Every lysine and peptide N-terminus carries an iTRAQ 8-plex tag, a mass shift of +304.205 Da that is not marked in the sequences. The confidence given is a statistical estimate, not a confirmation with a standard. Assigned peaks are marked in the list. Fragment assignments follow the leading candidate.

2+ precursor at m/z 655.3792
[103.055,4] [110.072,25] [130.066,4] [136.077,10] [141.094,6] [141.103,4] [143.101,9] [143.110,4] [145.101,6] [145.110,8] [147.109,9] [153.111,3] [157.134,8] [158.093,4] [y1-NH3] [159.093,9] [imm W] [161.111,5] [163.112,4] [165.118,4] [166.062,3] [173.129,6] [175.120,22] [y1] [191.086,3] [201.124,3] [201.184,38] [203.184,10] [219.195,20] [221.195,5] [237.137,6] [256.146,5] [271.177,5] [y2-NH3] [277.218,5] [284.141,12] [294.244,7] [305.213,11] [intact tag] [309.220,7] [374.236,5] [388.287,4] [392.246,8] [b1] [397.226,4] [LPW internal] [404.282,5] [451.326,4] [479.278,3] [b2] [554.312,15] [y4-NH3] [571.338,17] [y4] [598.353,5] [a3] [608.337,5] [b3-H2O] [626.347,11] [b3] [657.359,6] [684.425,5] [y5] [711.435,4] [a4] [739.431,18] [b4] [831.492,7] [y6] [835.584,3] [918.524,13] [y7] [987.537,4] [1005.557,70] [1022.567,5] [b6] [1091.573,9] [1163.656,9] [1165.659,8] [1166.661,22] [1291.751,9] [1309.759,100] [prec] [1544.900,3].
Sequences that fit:
#1 SSFLPWIR: very strong, 99%
Mods: only the fixed ones
Chemical formula: C56[13C]7H96N15[15N]O14
Explained intensity: 40%
Backbone bonds with an ion: 6 of 7
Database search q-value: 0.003
Species: Homo sapiens
Neutral mass: 1308.744 Da
Specificity: one end was not made by the enzyme

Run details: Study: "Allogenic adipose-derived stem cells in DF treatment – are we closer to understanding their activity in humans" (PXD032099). This one is from Homo sapiens. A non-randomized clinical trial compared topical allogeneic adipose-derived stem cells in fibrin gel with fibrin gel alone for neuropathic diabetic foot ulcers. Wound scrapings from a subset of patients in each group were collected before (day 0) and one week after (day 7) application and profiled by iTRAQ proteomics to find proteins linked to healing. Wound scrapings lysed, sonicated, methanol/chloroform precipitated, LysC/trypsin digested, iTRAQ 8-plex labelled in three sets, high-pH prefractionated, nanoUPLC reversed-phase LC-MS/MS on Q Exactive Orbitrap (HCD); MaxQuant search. Sample details: material: wound scraping; clinical group: neuropathic diabetic foot ulcer. The digestion used trypsin. Source instrument: Q Exactive. Processing: isotope clusters collapsed and converted to charge 1; other peaks left as measured.